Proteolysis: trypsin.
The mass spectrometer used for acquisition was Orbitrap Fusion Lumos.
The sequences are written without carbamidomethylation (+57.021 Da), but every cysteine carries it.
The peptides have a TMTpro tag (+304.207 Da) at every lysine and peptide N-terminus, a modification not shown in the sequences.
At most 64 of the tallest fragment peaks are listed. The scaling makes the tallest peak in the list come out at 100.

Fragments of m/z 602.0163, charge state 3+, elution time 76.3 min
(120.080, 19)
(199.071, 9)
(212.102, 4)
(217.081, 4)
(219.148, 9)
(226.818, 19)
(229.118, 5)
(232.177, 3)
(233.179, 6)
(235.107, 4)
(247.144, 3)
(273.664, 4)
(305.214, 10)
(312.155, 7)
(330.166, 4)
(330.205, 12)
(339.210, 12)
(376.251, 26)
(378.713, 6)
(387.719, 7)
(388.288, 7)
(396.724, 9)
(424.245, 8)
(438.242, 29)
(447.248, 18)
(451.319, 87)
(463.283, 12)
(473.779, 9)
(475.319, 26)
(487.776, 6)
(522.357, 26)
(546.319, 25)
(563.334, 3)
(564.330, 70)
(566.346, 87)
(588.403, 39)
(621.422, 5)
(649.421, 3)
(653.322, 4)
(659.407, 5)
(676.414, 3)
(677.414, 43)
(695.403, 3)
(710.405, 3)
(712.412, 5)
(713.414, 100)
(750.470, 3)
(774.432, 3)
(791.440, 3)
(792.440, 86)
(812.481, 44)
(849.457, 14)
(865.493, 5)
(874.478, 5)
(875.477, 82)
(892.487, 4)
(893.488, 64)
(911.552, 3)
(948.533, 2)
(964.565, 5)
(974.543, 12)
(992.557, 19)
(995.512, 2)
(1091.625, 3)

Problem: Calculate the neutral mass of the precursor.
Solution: 1803.027 Da, i.e. (m/z − 1.00728) × 3.

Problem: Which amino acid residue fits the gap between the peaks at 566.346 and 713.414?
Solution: It works out to 147.068, which fits phenylalanine (F) (residue mass 147.068).

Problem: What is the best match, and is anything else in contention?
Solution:
1. ASTLDTVVFDK | 0.99

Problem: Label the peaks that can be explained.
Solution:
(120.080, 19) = Imm-F
(199.071, 9) = int. DT-18
(212.102, 4) = unassigned
(217.081, 4) = int. DT
(219.148, 9) = int. VF-28
(226.818, 19) = unassigned
(229.118, 5) = int. LD
(232.177, 3) = unassigned
(233.179, 6) = unassigned
(235.107, 4) = unassigned
(247.144, 3) = int. VF
(273.664, 4) = unassigned
(305.214, 10) = cleaved tag
(312.155, 7) = int. TLD-18
(330.166, 4) = int. TLD
(330.205, 12) = unassigned
(339.210, 12) = unassigned
(376.251, 26) = b1
(378.713, 6) = unassigned
(387.719, 7) = unassigned
(388.288, 7) = unassigned
(396.724, 9) = unassigned
(424.245, 8) = unassigned
(438.242, 29) = unassigned
(447.248, 18) = unassigned
(451.319, 87) = y1
(463.283, 12) = b2
(473.779, 9) = unassigned
(475.319, 26) = unassigned
(487.776, 6) = unassigned
(522.357, 26) = unassigned
(546.319, 25) = b3-18
(563.334, 3) = unassigned
(564.330, 70) = b3
(566.346, 87) = y2
(588.403, 39) = unassigned
(621.422, 5) = unassigned
(649.421, 3) = a4
(653.322, 4) = unassigned
(659.407, 5) = b4-18
(676.414, 3) = unassigned
(677.414, 43) = b4
(695.403, 3) = y3-18
(710.405, 3) = unassigned
(712.412, 5) = unassigned
(713.414, 100) = y3
(750.470, 3) = unassigned
(774.432, 3) = b5-18
(791.440, 3) = unassigned
(792.440, 86) = b5
(812.481, 44) = y4
(849.457, 14) = unassigned
(865.493, 5) = a6
(874.478, 5) = unassigned
(875.477, 82) = b6-18
(892.487, 4) = unassigned
(893.488, 64) = b6
(911.552, 3) = y5
(948.533, 2) = unassigned
(964.565, 5) = a7
(974.543, 12) = b7-18
(992.557, 19) = b7
(995.512, 2) = unassigned
(1091.625, 3) = b8

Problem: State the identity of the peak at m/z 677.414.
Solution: m/z 677.414 is identified as b4, representing the first 4 residues (ASTL), charge 1+.

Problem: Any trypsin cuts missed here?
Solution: Count: 0.

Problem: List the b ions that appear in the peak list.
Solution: b1, b2, b3, b4, b5, b6, b7 and b8.